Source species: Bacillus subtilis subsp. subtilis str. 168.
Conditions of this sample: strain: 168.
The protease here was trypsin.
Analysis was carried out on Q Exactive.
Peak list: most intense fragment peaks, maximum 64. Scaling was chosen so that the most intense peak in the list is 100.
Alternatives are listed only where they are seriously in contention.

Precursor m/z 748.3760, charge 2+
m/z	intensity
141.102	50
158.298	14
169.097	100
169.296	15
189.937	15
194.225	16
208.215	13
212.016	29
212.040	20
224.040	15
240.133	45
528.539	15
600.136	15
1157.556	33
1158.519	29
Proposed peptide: APAVNYYDLEVNK
Estimated confidence: probable, 90%
Other candidates: nothing close
PTMs: none; Elemental formula: C68H102N16O22; Error: +1.3 ppm; Bonds covered: 3 of 12; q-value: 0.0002; Protein: Probable anti-sigma-M factor YhdL (yhdL, O07581); Location: 171-183; Protein's organism: Bacillus subtilis; Order taken from the database: A1-P2, N5-K13
Peak assignments: 141.102 a(2); 169.097 b(2); 240.133 b(3); 1157.556 y(9)